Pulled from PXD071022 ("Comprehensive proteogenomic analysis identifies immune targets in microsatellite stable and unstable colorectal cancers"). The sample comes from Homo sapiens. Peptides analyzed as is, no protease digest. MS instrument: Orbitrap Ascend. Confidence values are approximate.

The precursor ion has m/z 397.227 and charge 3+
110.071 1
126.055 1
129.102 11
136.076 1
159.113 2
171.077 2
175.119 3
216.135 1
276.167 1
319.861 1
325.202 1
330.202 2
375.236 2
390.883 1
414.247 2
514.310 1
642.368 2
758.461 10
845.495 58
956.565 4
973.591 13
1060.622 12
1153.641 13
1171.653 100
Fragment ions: 175.119: y1 +R, 276.167: y2 +T, 375.236: y3 +V, 330.202: y5++ +QR, 758.461: y6 +V, 845.495: y7 +S, 973.591: y8 +K, 325.202: y8+++, 1060.622: y9 +S, 514.310: y4-NH3, 642.368: y5-NH3, 414.247: y7-H2O++, 956.565: y8-NH3, 216.135: int. SK
Proposed peptides:
* ESKSVQRVTR (prob. 0.99)
PTMs: none; Formula: C48H88N18O17; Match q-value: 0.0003; Protein match: Proliferation marker protein Ki-67 (MKI67, P46013); Organism: Homo sapiens